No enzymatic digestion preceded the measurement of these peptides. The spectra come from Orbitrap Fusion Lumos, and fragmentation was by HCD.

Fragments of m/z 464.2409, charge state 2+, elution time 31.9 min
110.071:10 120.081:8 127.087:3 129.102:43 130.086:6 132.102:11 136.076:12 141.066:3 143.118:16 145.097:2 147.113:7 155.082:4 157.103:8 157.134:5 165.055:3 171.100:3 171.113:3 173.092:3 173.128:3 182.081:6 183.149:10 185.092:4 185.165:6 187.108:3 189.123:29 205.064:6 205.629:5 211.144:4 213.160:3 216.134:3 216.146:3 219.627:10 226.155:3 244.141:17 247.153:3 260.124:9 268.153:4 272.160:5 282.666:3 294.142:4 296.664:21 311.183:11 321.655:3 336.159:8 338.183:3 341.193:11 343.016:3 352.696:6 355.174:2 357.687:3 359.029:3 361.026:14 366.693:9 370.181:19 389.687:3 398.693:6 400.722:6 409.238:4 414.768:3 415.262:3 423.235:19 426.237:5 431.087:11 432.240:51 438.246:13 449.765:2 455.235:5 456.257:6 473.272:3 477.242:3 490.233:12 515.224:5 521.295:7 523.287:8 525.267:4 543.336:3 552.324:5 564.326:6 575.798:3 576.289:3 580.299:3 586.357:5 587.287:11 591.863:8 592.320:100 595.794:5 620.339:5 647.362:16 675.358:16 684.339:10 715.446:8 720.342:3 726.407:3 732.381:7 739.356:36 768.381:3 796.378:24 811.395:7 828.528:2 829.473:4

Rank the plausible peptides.
RSPPPGM(ox)GL
Estimated confidence: 99%

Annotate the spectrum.
127.087 int PG-CO, 132.102 y1, 155.082 int PG, 171.113 y2-H2O, 185.092 int SP, 189.123 y2, 205.064 int GM(ox), 216.146 a2, 219.627 b4++, 244.141 b2, 268.153 b5++, 272.160 y3-CH4SO, 296.664 b6++, 336.159 y3, 341.193 b3, 370.181 b7++, 389.687 b8-H2O++, 398.693 b8++, 426.237 y5-CH4SO, 432.240 parent-CH4SO++, 438.246 b4, 455.235 parent-H2O++, 490.233 y5, 523.287 y6-CH4SO, 564.326 a6, 587.287 y6, 592.320 b6, 620.339 y7-CH4SO, 675.358 b7-CH4SO, 684.339 y7, 732.381 b8-CH4SO, 739.356 b7, 768.381 a8, 796.378 b8

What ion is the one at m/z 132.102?
m/z 132.102 is y1: the last residue (L), charge 1+.

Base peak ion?
That's b6 at m/z 592.320, in other words the first 6 residues (RSPPPG), charge 1+.